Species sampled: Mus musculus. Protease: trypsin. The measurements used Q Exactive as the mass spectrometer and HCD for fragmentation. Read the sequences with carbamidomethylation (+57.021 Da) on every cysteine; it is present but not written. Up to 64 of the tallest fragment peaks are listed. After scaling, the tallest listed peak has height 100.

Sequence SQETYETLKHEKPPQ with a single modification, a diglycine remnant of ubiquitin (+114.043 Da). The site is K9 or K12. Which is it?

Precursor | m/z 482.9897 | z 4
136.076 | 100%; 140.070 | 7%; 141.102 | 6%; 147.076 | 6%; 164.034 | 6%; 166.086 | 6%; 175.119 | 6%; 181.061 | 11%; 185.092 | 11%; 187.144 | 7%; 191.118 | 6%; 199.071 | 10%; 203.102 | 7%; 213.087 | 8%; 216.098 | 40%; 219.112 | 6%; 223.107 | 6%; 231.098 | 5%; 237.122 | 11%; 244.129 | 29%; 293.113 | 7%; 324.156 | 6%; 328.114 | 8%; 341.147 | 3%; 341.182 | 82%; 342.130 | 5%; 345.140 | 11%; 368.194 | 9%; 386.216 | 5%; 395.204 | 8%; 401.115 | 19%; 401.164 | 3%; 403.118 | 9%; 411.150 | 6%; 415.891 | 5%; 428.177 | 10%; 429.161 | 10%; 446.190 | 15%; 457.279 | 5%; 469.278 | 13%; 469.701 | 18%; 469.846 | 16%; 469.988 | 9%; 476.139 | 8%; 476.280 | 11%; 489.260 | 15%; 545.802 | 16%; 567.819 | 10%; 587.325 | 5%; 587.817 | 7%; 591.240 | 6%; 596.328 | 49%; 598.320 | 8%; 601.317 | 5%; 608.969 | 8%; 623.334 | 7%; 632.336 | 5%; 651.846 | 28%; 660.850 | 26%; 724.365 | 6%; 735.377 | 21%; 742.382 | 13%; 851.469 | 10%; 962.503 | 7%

y6++ at 368.194, y4+ at 469.278 and y6+ at 735.377 will fit K9 but will not fit K12. The site is K9: SQETYETLK(gg)HEKPPQ.

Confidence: 0.99
Matched peaks:
147.076  y1+ +Q
244.129  y2+ +P
341.182  y3+ +P
469.278  y4+ +K
598.320  y5+ +E
735.377  y6+ +H
368.194  y6++
489.260  y7++ +K(gg)
545.802  y8++ +L
596.328  y9++ +T
660.850  y10++ +E
742.382  y11++ +Y
216.098  b2+ +SQ
345.140  b3+ +E
446.190  b4+ +T
324.156  y3-NH3+
587.325  y9-H2O++
587.817  y9-NH3++
651.846  y10-H2O++
199.071  b2-NH3+
328.114  b3-NH3+
428.177  b4-H2O+
429.161  b4-NH3+
591.240  b5-H2O+
203.102  int ET-CO
213.087  int ET-H2O
231.098  int ET
293.113  int YE
395.204  int HEK
457.279  int TLK(gg)
136.076  immonium Y